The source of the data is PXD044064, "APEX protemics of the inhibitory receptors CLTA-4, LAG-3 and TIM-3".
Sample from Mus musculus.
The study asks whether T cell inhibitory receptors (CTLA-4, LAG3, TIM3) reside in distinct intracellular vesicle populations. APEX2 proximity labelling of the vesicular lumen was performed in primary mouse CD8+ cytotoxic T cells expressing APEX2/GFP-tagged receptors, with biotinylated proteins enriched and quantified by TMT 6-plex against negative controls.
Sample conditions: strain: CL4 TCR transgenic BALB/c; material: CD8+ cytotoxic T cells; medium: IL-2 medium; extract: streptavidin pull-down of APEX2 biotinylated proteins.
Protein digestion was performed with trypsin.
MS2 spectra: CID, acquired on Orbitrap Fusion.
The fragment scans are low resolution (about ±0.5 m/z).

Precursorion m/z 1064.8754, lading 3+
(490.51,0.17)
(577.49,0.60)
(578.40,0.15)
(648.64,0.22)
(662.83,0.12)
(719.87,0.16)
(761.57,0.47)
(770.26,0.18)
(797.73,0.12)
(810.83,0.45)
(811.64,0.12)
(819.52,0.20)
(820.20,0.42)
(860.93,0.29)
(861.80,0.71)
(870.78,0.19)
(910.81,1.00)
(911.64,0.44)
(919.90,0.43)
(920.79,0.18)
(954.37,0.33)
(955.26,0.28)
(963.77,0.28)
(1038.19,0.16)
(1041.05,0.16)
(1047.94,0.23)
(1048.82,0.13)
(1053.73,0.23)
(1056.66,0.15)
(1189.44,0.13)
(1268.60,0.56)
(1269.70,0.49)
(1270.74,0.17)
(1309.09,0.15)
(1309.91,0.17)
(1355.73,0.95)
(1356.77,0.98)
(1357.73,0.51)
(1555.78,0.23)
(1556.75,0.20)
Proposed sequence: [TMT6plex]-TNHIGHTGYLNTVTVSPDGSLC[Trioxidation]ASGGK[TMT6plex] (confidence 35%)
Ion assignments: 490.51 (y3+); 577.49 (y4+); 578.40 (y4+ iso1); 648.64 (y5+); 662.83 (b10++); 770.26 (b12++ or y14-NH3++); 810.83 (b13-H2O++); 910.81 (b15-H2O++); 919.90 (b15++); 954.37 (b16-H2O++); 1056.66 (y9+); 1268.60 (y11+); 1269.70 (y11+ iso1); 1309.09 (b23++); 1355.73 (y12+); 1356.77 (y12+ iso1); 1555.78 (y14+); 1556.75 (y14+ iso1)